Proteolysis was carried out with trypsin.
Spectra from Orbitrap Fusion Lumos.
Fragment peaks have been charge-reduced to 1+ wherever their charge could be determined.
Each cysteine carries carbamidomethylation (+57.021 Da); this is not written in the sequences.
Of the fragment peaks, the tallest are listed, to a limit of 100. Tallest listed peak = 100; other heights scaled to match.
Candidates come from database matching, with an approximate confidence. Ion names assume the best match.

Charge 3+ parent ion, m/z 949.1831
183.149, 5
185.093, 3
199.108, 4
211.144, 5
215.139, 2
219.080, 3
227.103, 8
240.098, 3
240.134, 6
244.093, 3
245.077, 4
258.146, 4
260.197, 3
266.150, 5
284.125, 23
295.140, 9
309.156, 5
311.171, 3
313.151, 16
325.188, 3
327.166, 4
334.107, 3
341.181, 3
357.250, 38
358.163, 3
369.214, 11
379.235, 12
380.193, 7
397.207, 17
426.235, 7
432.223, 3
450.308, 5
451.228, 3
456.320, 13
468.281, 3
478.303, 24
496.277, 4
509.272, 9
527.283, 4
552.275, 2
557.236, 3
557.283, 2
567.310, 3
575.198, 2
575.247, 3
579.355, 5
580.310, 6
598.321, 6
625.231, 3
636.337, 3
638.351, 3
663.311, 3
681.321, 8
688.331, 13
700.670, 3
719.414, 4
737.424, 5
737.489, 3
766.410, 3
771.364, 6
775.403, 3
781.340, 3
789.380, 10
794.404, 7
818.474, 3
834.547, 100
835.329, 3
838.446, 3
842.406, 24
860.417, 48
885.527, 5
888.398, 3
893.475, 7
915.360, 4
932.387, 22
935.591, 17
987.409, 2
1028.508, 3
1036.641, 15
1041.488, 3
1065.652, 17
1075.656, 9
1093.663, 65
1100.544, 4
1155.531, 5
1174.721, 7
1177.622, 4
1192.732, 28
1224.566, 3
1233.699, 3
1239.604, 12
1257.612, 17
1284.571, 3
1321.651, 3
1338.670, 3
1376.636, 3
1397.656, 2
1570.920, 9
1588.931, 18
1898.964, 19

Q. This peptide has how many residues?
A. Number of residues: 29.

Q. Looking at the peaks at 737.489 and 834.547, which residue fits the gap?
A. Taking the difference yields 97.058, in agreement with proline (P), residue mass 97.053.

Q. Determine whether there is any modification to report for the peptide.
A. No modifications to list.

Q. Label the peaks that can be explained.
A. y2 +LK (260.197); y3 +P (357.250); y4 +V (456.320); y7 +PAI (737.489); y8 +P (834.547); y9 +T (935.591); y10 +T (1036.641); y11 +G (1093.663); y12 +V (1192.732); y16 (1588.931); b5 (575.247); b6 +L (688.331); b7 +T (789.380); b8 +A (860.417); b10 +PA (1028.508); b13 +ASA (1257.612); y11-H2O (1075.656); y12-H2O (1174.721); y16-H2O (1570.920); b5-H2O (557.236); b7-H2O (771.364); b8-H2O (842.406); b13-H2O (1239.604); PL-CO internal (183.149); PS internal (185.093); TP internal (199.108); PL internal (211.144); LT internal (215.139); PE internal (227.103); APA internal (240.134); VGT internal (258.146); PPA internal (266.150); PEG internal (284.125); PSQ-H2O internal (295.140); APAA internal (311.171); PSQ internal (313.151); PAAS internal (327.166); TAPA internal (341.181); PPAI internal (379.235); PEGI internal (397.207); PSQL internal (426.235); PPAIV internal (478.303); PEGIV internal (496.277); PSQLT internal (527.283); PSQLTA internal (598.321)

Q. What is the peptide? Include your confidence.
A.
1. FDPSQLTAPAASAPEGIVGTTPPAIVPLK [confident, 99%]